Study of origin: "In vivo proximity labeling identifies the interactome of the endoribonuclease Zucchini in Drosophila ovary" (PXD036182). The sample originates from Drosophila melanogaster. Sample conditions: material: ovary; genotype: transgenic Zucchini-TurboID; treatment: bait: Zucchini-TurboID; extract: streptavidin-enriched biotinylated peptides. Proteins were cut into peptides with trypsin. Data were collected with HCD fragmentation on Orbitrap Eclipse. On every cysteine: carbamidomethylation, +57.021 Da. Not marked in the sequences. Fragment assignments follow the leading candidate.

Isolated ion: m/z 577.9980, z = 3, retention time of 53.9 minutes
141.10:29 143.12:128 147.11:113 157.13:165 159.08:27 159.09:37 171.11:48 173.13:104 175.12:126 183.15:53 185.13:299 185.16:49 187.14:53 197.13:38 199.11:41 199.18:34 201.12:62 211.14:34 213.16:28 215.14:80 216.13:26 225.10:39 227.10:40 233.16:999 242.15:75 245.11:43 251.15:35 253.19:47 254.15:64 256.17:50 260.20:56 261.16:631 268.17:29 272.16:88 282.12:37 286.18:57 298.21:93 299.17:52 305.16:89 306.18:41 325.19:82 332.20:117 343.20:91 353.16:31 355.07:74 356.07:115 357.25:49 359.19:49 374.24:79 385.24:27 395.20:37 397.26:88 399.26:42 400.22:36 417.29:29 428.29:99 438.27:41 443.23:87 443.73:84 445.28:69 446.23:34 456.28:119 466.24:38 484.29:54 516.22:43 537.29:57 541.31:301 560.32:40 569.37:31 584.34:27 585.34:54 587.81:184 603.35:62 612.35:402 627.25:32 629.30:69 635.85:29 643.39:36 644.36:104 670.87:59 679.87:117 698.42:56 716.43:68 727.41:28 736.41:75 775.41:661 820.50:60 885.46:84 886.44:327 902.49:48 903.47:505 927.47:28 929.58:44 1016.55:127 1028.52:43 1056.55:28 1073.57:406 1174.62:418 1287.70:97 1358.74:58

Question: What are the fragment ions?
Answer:
147.11  y1
260.20  y2
397.26  y3
484.29  y4
541.31  y5
612.35  y6
775.41  y7
903.47  y8
1016.55  y9
1073.57  y10
537.29  y10²⁺
1174.62  y11
587.81  y11²⁺
1287.70  y12
644.36  y12²⁺
1358.74  y13
679.87  y13²⁺
736.41  y14²⁺
261.16  b2
374.24  b3
445.28  b4
716.43  b7
885.46  y8-H2O
886.44  y8-NH3
443.23  y8-H2O²⁺
443.73  y8-NH3²⁺
1056.55  y10-NH3
670.87  y13-H2O²⁺
727.41  y14-H2O²⁺
698.42  b7-H2O
233.16  a2
417.29  a4
143.12  int GI-CO
157.13  int IA-CO
159.08  int TG
171.11  int GI
185.13  int IA
187.14  int LT-CO
197.13  int LT-H2O
215.14  int LT
225.10  int SH
242.15  int IQ
251.15  int HL
254.15  int LTG-H2O
268.17  int ALT-H2O
272.16  int LTG
282.12  int GSH
286.18  int ALT
298.21  int IAL
299.17  int GIQ
332.20  int FIA
343.20  int ALTG
353.16  int AGSH
385.24  int LTGI
395.20  int GSHL
399.26  int IALT
400.22  int TGIQ

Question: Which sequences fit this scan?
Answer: LFIALTGIQYAGSHLK
Reliability: almost certain